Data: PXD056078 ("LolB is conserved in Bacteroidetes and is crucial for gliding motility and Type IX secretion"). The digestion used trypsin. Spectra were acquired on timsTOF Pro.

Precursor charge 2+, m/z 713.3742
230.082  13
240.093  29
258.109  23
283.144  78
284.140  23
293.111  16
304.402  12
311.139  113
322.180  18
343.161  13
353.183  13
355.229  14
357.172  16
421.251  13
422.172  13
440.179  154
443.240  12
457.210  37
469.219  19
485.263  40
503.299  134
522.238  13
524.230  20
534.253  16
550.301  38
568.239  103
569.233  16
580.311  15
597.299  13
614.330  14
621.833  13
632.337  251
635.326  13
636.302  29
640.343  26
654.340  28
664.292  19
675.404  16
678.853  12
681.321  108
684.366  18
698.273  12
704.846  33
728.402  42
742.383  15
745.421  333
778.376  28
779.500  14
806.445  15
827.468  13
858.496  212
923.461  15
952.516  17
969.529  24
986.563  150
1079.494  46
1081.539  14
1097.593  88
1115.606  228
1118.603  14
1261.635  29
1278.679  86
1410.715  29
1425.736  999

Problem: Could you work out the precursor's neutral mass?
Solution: The m/z less the proton mass (1.00728), all multiplied by 2, is 1424.734 Da.

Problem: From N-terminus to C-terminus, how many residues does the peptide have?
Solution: 11 residues in total.

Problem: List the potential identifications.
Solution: FYEQILENNKK
Probability: 99%

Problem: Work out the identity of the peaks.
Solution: 503.299: y4, 632.337: y5 +E, 745.421: y6 +L, 858.496: y7 +I, 986.563: y8 +Q, 1115.606: y9 +E, 1278.679: y10 +Y, 311.139: b2 +FY, 440.179: b3 +E, 568.239: b4 +Q, 681.321: b5 +I, 923.461: b7 +LE, 614.330: y5-18, 728.402: y6-17, 969.529: y8-17, 485.263: y8-17(2+), 1097.593: y9-18, 422.172: b3-18, 664.292: b5-17, 1261.635: b10-18, 283.144: a2, 704.846: p-17(2+), 1425.736: p, 258.109: int EQ, 293.111: int YE, 534.253: int YEQI

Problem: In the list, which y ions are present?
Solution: y4, y5, y6, y7, y8, y9 and y10.

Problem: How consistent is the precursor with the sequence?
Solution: Error +2.7 ppm vs. calculated m/z 713.3723.

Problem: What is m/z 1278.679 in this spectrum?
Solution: Identity of m/z 1278.679: y10 - the last 10 residues (YEQILENNKK), charge 1+.

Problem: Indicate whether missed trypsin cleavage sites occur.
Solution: Missed cleavages: 1; C-terminal to K10.